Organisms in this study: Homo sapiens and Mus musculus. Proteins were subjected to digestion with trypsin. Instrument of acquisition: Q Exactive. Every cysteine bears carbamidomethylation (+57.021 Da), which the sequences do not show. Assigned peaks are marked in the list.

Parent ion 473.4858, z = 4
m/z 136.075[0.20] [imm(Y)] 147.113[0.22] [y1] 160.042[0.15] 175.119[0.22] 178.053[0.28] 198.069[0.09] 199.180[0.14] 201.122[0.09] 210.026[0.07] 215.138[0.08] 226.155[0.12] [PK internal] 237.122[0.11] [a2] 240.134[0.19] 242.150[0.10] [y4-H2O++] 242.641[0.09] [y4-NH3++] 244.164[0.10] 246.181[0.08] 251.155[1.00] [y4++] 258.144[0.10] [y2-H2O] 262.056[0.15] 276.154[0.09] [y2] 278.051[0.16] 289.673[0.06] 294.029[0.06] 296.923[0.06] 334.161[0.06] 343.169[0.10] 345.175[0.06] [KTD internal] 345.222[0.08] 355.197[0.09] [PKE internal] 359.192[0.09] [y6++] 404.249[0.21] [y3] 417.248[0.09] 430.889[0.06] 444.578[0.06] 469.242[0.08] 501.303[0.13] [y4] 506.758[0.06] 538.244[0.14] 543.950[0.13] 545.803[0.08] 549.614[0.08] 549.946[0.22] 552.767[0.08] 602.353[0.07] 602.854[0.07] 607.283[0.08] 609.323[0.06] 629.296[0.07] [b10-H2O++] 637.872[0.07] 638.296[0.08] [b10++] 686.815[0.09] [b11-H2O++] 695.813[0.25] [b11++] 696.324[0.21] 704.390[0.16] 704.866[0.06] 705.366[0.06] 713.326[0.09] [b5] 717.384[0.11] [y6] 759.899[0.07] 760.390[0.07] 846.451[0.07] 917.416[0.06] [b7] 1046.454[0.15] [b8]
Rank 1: TYREYFGEKTDPKEK [confident, 99%]
PTMs: none | Calculated monoisotopic mass: 1889.9159 Da | Intensity explained: 45% | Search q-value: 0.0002 | Protein's organism: Homo sapiens | Measured neutral mass: 1889.914 Da